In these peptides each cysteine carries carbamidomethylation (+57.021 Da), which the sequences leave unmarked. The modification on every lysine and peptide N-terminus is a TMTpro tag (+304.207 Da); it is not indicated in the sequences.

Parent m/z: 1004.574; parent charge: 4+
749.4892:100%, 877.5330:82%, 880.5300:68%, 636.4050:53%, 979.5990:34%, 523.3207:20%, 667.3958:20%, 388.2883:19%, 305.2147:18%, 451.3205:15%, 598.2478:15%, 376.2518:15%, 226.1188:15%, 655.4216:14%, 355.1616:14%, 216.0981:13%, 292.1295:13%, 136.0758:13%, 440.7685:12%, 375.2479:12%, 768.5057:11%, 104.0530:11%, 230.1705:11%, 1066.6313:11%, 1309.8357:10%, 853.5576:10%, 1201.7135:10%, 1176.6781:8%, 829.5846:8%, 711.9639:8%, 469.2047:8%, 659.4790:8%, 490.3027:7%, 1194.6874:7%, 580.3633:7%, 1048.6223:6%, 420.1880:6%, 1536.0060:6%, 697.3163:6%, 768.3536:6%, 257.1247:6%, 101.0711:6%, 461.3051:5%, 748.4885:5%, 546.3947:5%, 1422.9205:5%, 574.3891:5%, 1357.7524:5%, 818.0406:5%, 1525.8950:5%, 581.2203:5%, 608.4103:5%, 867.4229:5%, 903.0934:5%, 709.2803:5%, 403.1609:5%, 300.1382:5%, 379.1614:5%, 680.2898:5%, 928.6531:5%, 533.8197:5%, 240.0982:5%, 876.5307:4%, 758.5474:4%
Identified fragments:
- y1 +K, 451.3205
- y2 +E, 580.3633
- y3 +S, 667.3958
- y5 +PI, 877.5330
- y6 +K, 1309.8357
- y6^2, 655.4216
- y7 +L, 1422.9205
- y7^2, 711.9639
- y8 +L, 1536.0060
- y8^2, 768.5057
- y9^2 +V, 818.0406
- y10^2 +A, 853.5576
- y11^2 +V, 903.0934
- y16^2, 1201.7135
- b1 +A, 376.2518
- b2 +F, 523.3207
- b3 +L, 636.4050
- b4 +L, 749.4892
- b5 +M, 880.5300
- b6 +V, 979.5990
- b7 +S, 1066.6313
- b8 +Q, 1194.6874
- b9 +Y, 1357.7524
- b7-H2O, 1048.6223
- b8-H2O, 1176.6781
- a3, 608.4103
- int SQ, 216.0981
- int QP, 226.1188
- int QQ, 257.1247
- int QY, 292.1295
- int PQE, 355.1616
- int SQY, 379.1614
- int QYQ, 420.1880
- int PQEN, 469.2047
- int LK, 546.3947
- int PQENE, 598.2478
- int LLK, 659.4790
- int PQENEV, 697.3163
- int VLLK, 758.5474
- immonium Q, 101.0711
- immonium M, 104.0530
- immonium Y, 136.0758
- tag ion, 305.2147
Potential peptides:
#1 AFLLMVSQYQQPQENEVAVLLKPISEK: firm
Protein match: Adenylyl cyclase-associated protein 2 (Cap2, Q9CYT6)
Neutral mass: 4014.267 Da
Order not fixed by the main ion series: P12-E16, P23-I24

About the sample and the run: The sample analysed here came from Mus musculus. Experimental condition: material: heart. Digest: trypsin. Measured on Orbitrap Fusion Lumos (HCD).